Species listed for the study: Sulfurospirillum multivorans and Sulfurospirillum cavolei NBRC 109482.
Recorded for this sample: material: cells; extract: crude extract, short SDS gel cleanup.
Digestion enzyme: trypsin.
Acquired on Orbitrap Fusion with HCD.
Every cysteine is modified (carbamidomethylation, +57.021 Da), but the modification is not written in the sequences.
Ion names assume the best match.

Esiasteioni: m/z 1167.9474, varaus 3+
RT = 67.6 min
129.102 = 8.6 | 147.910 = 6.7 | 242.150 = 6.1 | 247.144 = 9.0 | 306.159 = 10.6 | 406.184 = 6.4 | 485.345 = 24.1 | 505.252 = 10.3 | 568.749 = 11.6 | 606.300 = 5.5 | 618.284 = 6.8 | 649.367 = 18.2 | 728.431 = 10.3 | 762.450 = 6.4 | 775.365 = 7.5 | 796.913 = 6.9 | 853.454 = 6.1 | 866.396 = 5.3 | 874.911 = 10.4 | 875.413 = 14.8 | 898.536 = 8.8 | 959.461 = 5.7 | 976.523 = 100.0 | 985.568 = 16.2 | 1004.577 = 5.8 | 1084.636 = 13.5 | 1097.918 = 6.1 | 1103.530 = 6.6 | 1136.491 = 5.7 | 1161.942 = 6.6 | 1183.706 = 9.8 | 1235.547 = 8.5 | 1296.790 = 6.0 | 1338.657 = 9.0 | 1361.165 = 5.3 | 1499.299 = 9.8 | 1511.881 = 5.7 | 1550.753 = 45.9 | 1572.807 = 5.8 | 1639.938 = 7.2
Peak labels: y1-H2O 129.102, int(ALG) 242.150, b4 406.184, y4 485.345, b5 505.252, b12++ 568.749, b6 606.300, b13++ 618.284, y7 728.431, b16++ 775.365, b18-NH3++ 866.396, b18++ 874.911, b18++ isotope 875.413, y9 898.536, y10 985.568, y11 1084.636, b12 1136.491, precursor-NH3+++ 1161.942, y12 1183.706, y13 1296.790, y15 1511.881, y17 1639.938
Candidate: NPGHVTGGCANAVSNIQALGANTLVVSGIGADPLKK with an M+1 precursor
Estimated confidence: likely, 75%
Other possibilities: NPGHVTGGCANAVSNIQ[Deamidated]ALGANTLVVSGIGADPLKK - long shot, 5%; NPGHVTGGCANAVSN[Deamidated]IQALGANTLVVSGIGADPLKK - long shot, 5%